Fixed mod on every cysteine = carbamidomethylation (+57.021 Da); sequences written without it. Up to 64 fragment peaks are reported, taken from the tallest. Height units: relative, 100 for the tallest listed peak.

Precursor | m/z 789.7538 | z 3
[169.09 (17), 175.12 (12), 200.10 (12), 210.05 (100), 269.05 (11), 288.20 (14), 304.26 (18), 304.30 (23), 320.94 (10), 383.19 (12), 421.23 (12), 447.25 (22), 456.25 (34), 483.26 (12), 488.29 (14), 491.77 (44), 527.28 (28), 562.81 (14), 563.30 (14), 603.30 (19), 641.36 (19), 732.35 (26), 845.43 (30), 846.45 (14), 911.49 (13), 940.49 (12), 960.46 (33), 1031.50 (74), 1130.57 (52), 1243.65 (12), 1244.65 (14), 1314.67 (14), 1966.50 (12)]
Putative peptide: QATVAAVAQAAAALVADLEDAELR
Confidence: 0.99
Lower-ranked matches: none close
Error: -1.9 ppm | Explained intensity: 50% | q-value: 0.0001 | Protein's organism: Toxoplasma gondii | Neutral mass: 2366.240 Da | Stretches of unproven order: Q1-A2, T3-V7, A8-A10, A21-E22
Assigned peaks: y1 175.12, b2 200.10, y2 288.20, b4-17 383.19, y4 488.29, y5 603.30, b7 641.36, y6 732.35, y7 845.43, b10 911.49, y19-17^2 940.49, y8 960.46, y9 1031.50, y10 1130.57, y11 1243.65, y11 isotope 1244.65, y12 1314.67

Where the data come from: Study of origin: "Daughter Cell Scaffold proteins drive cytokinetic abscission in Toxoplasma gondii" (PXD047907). This one is from Toxoplasma gondii GT1. Sample conditions: material: tachyzoites. Digestion was done with trypsin. The instrument in this experiment was Q Exactive.